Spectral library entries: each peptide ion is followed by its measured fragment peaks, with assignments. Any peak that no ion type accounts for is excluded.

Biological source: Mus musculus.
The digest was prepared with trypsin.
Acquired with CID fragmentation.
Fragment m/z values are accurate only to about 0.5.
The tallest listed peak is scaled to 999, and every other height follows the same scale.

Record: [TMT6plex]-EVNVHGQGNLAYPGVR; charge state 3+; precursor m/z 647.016
404.83 250 b5++
428.13 263 y4
433.22 154 b6++
497.36 335 b7++
525.82 148 b8++
572.20 116 b3
582.85 320 b9++
591.11 151 y5
592.10 59 y5 isotope
634.92 206 y12++
639.39 394 b10++
641.24 999 prec-H2O+++
662.08 250 y6
663.06 99 y6 isotope
671.18 338 b4
672.16 98 b4 isotope
674.93 325 b11++
756.44 324 b12++
775.10 69 y7
808.21 119 b5
809.38 53 b5 isotope
883.15 69 b15++
889.14 69 y8
946.19 141 y9
1074.30 53 y10
1131.27 153 y11
ID confidence: 0.99

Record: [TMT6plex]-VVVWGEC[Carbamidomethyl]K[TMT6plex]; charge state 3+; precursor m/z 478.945
268.76 572 y2++
333.31 252 y3++
357.31 145 b4++
361.86 582 y4++
376.23 412 y1
377.31 74 y1 isotope
385.89 175 b5++
450.49 999 b6++
454.86 363 y5++
473.18 337 prec-H2O+++
527.21 294 b3
528.27 131 b3 isotope
530.48 378 b7++
536.17 635 y2
537.18 221 y2 isotope
665.22 49 y3
713.20 360 b4
722.22 49 y4
770.23 143 b5
899.23 152 b6
ID confidence: 0.99

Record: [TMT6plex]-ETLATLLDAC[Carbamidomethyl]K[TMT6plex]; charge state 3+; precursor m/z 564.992
268.70 61 y2++
304.11 58 y3++
361.65 91 y4++
376.20 388 y1
377.21 45 y1 isotope
418.25 61 y5++
420.61 222 b6-H2O++
429.67 352 b6++
486.28 999 b7++
519.29 41 y2-NH3
534.70 95 b8-H2O++
536.16 760 y2
537.23 238 y2 isotope
543.77 450 b8++
558.82 133 prec-H2O+++
579.29 901 b9++
607.39 194 y3
644.36 95 b4
650.20 81 b10-H2O++
704.19 48 y4-H2O
722.24 340 y4
745.14 75 b5
835.35 49 y5
858.32 148 b6
971.42 82 b7
ID confidence: 0.99